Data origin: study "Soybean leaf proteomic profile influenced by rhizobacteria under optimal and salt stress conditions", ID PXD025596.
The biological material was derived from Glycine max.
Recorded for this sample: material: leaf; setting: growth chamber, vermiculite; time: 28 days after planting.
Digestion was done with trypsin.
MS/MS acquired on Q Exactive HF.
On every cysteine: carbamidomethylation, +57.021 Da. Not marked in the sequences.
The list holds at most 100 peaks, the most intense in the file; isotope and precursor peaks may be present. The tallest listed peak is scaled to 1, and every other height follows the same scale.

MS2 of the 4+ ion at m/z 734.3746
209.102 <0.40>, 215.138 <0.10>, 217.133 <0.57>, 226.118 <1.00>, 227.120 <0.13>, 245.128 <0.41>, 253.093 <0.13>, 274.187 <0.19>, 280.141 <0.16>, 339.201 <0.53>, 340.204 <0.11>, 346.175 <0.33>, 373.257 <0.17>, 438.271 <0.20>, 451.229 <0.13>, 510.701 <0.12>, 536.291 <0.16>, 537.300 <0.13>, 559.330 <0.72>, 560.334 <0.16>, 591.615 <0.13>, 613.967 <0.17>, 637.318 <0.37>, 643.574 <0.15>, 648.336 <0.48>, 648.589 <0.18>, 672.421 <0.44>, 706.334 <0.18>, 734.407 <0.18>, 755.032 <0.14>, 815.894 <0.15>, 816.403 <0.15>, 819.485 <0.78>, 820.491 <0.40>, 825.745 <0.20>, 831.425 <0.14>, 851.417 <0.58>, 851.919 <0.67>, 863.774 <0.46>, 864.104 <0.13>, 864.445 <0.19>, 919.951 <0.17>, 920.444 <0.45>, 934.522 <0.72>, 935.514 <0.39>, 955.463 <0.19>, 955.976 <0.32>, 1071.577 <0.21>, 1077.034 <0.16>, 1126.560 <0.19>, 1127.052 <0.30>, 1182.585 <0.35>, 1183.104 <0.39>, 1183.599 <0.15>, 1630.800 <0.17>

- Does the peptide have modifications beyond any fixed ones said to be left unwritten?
  Nope.

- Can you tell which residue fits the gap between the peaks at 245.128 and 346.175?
  The residue matching the gap of 101.047 is threonine (T), residue mass 101.048.

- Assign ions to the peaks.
  209.102 -> int. AH | 217.133 -> a(2) | 226.118 -> int. PQ | 227.120 -> int. PQ isotope | 245.128 -> b(2) | 253.093 -> int. DH | 274.187 -> y(2) | 280.141 -> int. AHA | 339.201 -> int. PQL | 340.204 -> int. PQL isotope | 346.175 -> b(3) | 373.257 -> y(3) | 438.271 -> int. PQLV | 451.229 -> int. EIAH | 536.291 -> y(8)^2+ | 537.300 -> int. PTPQL | 559.330 -> y(4) | 560.334 -> y(4) isotope | 637.318 -> y(10)^2+ | 672.421 -> y(5) | 755.032 -> b(20)^3+ | 815.894 -> y(13)^2+ | 816.403 -> y(13)^2+ isotope | 819.485 -> y(6) | 820.491 -> y(6) isotope | 831.425 -> b(15)^2+ | 851.417 -> y(14)^2+ | 851.919 -> y(14)^2+ isotope | 863.774 -> y(22)^3+ | 864.104 -> y(22)^3+ isotope | 864.445 -> y(22)^3+ 2nd isotope | 919.951 -> y(15)^2+ | 934.522 -> y(7) | 955.463 -> y(16)^2+ | 1071.577 -> y(8) | 1182.585 -> y(20)^2+ | 1630.800 -> y(13)

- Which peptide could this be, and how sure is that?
  FPTPQLVEIAHALEDSDHDFIWVVR, almost certain

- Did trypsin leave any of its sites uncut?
  It has none.